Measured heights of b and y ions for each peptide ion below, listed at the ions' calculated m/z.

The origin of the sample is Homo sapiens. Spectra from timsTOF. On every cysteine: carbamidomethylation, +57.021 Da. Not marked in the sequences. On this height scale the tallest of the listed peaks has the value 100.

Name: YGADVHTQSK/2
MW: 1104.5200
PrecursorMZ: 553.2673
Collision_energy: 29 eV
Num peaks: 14
234.145 31 y2
292.129 30 b3
407.156 32 b4
463.251 57 y4
506.225 16 b5
600.310 100 y5
643.283 16 b6
699.378 18 y6
744.331 18 b7
814.405 15 y7
872.390 12 b8
885.442 34 y8
942.464 63 y9
959.422 16 b9

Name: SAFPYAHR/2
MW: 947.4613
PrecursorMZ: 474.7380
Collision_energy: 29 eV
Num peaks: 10
306.145 2 b3
312.178 6 y2
383.215 13 y3
403.198 3 b4
546.278 22 y4
566.261 4 b5
643.331 100 y5
774.357 4 b7
790.399 10 y6
861.437 3 y7

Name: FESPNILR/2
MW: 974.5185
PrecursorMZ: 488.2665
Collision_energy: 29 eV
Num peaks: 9
277.118 46 b2
288.203 26 y2
364.150 13 b3
401.287 12 y3
515.330 36 y4
612.383 38 y5
699.415 100 y6
801.414 13 b7
828.457 37 y7

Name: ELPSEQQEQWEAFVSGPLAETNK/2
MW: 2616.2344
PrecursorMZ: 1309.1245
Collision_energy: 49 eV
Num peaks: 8
362.203 100 y3
772.420 49 y7
812.378 66 b7
829.441 96 y8
916.473 90 y9
1069.480 52 b9
1162.610 38 y11
1233.647 82 y12